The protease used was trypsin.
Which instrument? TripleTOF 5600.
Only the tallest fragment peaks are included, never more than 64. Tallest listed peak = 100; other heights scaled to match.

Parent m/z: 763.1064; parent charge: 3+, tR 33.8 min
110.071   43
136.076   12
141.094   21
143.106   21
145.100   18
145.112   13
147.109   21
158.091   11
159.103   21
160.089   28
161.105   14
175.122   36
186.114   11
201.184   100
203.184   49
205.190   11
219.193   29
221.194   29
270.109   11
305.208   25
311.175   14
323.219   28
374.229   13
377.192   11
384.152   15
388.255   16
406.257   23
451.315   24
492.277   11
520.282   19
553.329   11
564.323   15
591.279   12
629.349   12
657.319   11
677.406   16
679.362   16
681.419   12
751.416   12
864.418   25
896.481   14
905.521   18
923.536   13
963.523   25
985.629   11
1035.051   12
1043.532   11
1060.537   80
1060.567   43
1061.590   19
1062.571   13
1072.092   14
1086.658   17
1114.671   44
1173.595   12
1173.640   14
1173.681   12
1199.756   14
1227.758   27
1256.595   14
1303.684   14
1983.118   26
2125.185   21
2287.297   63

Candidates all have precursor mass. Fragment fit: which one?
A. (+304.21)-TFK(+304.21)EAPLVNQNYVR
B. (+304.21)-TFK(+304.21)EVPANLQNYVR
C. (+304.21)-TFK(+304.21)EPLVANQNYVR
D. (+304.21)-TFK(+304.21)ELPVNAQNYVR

Option D, (+304.21)-TFK(+304.21)ELPVNAQNYVR. b and y ions that find a matching peak: 7 for A, 7 for B, 8 for C and 10 for D.

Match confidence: probable, 90%
Identified fragments: 175.122 = y1; 679.362 = y5; 864.418 = y7; 1060.567 = y9; 1173.640 = y10; 406.257 = b1; 553.329 = b2; 985.629 = b3; 1114.671 = b4; 1227.758 = b5; 158.091 = y1-NH3; 1043.532 = y9-NH3; 1199.756 = a5; 2287.297 = p; 136.076 = imm. Y